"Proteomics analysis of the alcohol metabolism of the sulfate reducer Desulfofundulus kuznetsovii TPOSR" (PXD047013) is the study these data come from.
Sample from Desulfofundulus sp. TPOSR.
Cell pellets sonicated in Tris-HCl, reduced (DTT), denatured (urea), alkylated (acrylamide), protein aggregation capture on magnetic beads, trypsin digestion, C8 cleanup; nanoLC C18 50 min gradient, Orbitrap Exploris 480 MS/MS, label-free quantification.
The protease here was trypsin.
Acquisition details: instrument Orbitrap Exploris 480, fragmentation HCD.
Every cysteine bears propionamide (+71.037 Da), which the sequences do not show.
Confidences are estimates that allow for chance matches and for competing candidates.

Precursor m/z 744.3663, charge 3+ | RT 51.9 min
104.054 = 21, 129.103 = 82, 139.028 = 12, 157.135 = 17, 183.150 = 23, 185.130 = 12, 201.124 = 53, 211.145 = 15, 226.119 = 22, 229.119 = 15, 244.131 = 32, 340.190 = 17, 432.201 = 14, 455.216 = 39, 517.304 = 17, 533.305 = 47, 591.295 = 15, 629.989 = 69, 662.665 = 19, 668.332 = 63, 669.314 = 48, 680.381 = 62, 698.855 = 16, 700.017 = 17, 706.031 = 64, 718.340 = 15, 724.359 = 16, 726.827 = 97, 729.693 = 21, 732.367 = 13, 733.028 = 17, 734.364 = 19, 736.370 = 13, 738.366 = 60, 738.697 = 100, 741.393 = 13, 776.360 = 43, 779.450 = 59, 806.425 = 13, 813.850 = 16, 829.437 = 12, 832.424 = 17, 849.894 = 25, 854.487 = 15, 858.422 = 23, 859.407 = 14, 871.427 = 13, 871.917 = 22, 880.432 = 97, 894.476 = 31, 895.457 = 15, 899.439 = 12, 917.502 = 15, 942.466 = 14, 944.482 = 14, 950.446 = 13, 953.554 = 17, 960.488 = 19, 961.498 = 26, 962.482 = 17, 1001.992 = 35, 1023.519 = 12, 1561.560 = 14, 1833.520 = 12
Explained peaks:
y5 533.305
y6 680.381
y7 779.450
y8 894.476
y15^2+ 880.432
y16^2+ 944.482
y16^3+ 629.989
y17^2+ 1001.992
y17^3+ 668.332
b2 229.119
b7 829.437
b8 960.488
b11^2+ 669.314
b12^2+ 726.827
b13^2+ 776.360
b14^2+ 849.894
y15-18^2+ 871.427
y15-17^2+ 871.917
b4-17 455.216
b8-18 942.466
a2 201.124
precursor-18^3+ 738.366
precursor-17^3+ 738.697
internal PI-28 183.150
internal PI 211.145
internal DK 244.131
imm. M 104.054
Leading candidate: DIDKPFLMPIEDVFSITGR with a calcium ion in place of two protons (+37.947 Da) (unlocalised)
Match confidence: probable, 90%
Other possibilities: none found
Protein: Elongation factor Tu (tuf, A0A1M6M036)
Measured neutral mass: 2230.077 Da